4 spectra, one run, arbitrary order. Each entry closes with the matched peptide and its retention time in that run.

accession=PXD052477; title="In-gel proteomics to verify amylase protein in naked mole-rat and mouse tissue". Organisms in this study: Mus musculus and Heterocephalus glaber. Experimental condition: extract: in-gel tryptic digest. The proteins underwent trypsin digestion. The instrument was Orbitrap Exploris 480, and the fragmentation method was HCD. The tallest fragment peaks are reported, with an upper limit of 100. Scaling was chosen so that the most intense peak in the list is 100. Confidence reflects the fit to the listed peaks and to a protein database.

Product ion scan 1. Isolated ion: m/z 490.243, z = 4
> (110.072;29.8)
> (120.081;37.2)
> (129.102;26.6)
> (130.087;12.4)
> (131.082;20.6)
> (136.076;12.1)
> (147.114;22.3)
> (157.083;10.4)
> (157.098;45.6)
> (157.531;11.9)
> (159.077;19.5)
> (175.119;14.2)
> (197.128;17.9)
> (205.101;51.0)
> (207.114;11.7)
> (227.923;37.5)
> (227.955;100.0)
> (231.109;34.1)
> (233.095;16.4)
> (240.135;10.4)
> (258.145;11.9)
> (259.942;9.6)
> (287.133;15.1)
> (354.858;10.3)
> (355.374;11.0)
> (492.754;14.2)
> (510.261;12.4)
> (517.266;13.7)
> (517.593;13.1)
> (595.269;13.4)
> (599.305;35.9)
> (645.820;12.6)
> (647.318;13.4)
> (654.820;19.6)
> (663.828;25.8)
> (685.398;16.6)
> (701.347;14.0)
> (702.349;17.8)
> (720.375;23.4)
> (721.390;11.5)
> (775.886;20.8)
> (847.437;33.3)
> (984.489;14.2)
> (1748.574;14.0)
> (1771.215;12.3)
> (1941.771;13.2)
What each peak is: a(2) at 205.10, int(GV) at 157.10, Imm-F at 120.08, y(11)++ at 599.31, y(7) at 847.44, Imm-H at 110.07, y(1)-H2O at 129.10, y(12)++ at 663.83, y(13)++ at 720.38, y(1) at 147.11, y(14)-NH3++ at 775.89, int(SA-CO) at 131.08, y(12)-H2O++ at 654.82, int(SA) at 159.08, b(2) at 233.10, y(8)++ at 492.75, y(8) at 984.49, y(5) at 647.32, y(1)-NH3 at 130.09, y(4) at 510.26, y(2)-H2O at 258.15
Candidates: {"TMSAQIEGGVHSLHSFEK": "confident, 99%"}
Recorded at 36.3 min

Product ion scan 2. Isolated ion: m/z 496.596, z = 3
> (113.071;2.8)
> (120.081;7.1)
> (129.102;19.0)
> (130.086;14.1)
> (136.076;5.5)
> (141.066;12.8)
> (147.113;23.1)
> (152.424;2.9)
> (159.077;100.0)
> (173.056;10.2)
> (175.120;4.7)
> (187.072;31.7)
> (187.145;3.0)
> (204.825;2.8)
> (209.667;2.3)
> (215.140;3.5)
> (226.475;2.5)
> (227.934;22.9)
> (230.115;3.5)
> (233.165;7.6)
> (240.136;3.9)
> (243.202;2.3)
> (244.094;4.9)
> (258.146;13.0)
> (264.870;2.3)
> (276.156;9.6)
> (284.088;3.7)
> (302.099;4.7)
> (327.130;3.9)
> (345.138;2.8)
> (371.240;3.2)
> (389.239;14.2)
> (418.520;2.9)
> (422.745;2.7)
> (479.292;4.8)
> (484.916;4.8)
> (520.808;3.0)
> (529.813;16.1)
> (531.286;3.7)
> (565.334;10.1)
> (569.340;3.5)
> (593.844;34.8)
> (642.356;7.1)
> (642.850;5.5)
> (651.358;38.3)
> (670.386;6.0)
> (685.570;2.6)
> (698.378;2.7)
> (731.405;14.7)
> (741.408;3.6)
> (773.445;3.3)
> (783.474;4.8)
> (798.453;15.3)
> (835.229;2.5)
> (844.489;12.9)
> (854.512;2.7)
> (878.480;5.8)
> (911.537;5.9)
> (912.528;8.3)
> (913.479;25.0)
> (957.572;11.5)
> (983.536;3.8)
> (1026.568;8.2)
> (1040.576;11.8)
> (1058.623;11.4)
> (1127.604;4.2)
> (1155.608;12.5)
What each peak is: a(2) at 159.08, y(12)++ at 651.36, y(11)++ at 593.84, b(2) at 187.07, y(1) at 147.11, y(1)-H2O at 129.10, y(9)++ at 529.81, y(3) at 389.24, y(1)-NH3 at 130.09, y(2)-H2O at 258.15, y(7) at 844.49, y(8) at 957.57, y(9) at 1058.62, int(DG) at 173.06, y(10)++ at 565.33, y(2) at 276.16, y(12)-H2O++ at 642.36, y(12)-NH3++ at 642.85, int(ADG) at 244.09, y(8)++ at 479.29, b(3) at 302.10, b(3)-H2O at 284.09, int(GAT) at 230.12, int(TL) at 215.14, y(6) at 773.45, y(9)-H2O++ at 520.81, int(TL-CO) at 187.15, y(7)++ at 422.75
Candidates: {"DADGATLARLDLEK": "confident, 99%"}
Recorded at 38.4 min

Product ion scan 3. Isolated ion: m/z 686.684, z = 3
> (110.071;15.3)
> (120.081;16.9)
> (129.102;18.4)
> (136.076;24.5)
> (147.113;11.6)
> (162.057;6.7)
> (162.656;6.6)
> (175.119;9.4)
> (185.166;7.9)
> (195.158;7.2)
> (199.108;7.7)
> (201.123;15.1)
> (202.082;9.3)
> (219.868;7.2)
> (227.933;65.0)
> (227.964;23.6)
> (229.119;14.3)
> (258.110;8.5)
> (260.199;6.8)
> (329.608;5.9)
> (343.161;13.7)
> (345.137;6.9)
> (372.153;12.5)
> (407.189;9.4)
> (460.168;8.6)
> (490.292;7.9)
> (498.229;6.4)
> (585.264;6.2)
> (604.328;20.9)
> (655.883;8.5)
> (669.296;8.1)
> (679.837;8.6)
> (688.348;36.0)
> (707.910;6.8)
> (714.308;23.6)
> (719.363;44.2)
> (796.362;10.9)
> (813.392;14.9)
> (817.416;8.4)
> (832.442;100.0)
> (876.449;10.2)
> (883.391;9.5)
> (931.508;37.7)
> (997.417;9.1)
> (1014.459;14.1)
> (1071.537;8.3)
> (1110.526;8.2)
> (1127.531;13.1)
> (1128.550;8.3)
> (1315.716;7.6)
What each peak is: y(7) at 832.44, y(6) at 719.36, y(8) at 931.51, b(6) at 714.31, y(5) at 604.33, y(1)-H2O at 129.10, a(2) at 201.12, b(2) at 229.12, b(9) at 1014.46, b(3) at 343.16, b(10) at 1127.53, int(ENQ) at 372.15, y(1) at 147.11, b(7)-NH3 at 796.36, b(8)-NH3 at 883.39, int(SN) at 202.08, b(9)-NH3 at 997.42, int(DNTE) at 460.17, int(QE) at 258.11, b(10)-NH3 at 1110.53, y(4) at 490.29, y(2) at 260.20
Candidates: {"VENQENVSNLVIDNTELK": "confident, 99%"}
Recorded at 42.2 min

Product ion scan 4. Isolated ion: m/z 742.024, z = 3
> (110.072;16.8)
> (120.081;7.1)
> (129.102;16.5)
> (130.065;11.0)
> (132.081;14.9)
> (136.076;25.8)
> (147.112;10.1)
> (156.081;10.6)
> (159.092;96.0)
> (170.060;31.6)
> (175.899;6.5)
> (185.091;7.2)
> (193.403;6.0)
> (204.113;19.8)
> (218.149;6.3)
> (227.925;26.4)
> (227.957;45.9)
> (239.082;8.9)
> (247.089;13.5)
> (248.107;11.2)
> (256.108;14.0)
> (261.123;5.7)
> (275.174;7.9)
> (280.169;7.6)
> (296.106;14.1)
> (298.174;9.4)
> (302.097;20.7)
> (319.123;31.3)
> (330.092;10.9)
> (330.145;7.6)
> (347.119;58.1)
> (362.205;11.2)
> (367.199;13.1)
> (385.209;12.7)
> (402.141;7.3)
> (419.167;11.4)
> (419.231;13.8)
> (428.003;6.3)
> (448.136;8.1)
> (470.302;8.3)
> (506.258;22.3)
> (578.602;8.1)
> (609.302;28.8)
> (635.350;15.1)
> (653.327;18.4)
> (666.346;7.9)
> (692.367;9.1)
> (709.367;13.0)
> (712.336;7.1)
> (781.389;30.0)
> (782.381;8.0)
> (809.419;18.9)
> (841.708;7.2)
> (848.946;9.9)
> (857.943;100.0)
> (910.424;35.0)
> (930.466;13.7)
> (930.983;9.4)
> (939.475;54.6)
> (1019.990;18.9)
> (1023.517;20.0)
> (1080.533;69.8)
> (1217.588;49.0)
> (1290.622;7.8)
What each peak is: y(18)++ at 857.94, Imm-W at 159.09, y(12) at 1080.53, b(2) at 347.12, y(19)++ at 939.48, y(13) at 1217.59, y(10) at 910.42, a(2) at 319.12, y(9) at 781.39, y(13)++ at 609.30, Imm-Y at 136.08, y(6) at 506.26, y(11) at 1023.52, y(17)++ at 809.42, y(7) at 653.33, Imm-H at 110.07, y(1)-H2O at 129.10, int(PSLSLH) at 635.35, y(5) at 419.23, y(19)-H2O++ at 930.47, y(15)++ at 709.37, int(PSLS) at 385.21, y(4) at 362.21, y(1) at 147.11, y(18)-H2O++ at 848.95, int(PSL) at 298.17, y(3) at 275.17, int(PSL-H2O) at 280.17, int(PS) at 185.09, Imm-F at 120.08, y(2) at 218.15, int(YP) at 261.12
Candidates: {"WC(+57.02)YPSLSLHGIEGAFSGSGAK": "confident, 99%"}
Recorded at 47.5 min